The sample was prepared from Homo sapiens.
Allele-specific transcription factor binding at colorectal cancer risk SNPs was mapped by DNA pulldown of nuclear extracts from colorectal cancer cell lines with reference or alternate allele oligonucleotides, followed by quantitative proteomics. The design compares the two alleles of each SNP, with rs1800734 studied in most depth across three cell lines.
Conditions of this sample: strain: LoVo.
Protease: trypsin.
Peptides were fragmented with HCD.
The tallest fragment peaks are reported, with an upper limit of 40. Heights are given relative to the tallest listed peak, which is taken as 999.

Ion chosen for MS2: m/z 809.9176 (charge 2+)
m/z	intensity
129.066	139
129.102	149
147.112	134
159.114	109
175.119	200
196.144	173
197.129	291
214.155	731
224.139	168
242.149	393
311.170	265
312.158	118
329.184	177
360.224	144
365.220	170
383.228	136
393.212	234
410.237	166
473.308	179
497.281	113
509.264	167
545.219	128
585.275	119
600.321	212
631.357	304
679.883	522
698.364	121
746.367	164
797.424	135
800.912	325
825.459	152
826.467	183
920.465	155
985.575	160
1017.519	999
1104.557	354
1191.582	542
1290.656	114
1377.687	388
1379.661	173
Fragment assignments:
| m/z | ion |
|---|---|
| 147.112 | y1 +K |
| 360.224 | y3 +NV |
| 473.308 | y4 +I |
| 920.465 | y9 |
| 1017.519 | y10 +P |
| 509.264 | y10^2 |
| 1104.557 | y11 +S |
| 1191.582 | y12 +S |
| 1290.656 | y13 +V |
| 1377.687 | y14 +S |
| 242.149 | b2 +QI |
| 329.184 | b3 +S |
| 129.102 | y1-H2O |
| 224.139 | b2-H2O |
| 311.170 | b3-H2O |
| 312.158 | b3-NH3 |
| 410.237 | b4-H2O |
| 214.155 | a2 |
| 800.912 | prec-H2O^2 |
| 545.219 | internal PGSSTD |
Suggested sequence: QISVSSPGSSTDINVK - firm
Elemental formula: C67H115N19O27 | Precursor error: -0.2 ppm | Intensity explained: 60% | Bond coverage: 9 of 15 | Protein: Hepatocyte nuclear factor 4-gamma (HNF4G, Q14541) | Taxon: Homo sapiens | Residues the ladder does not order: Q1-I2, G8-D12, N14-V15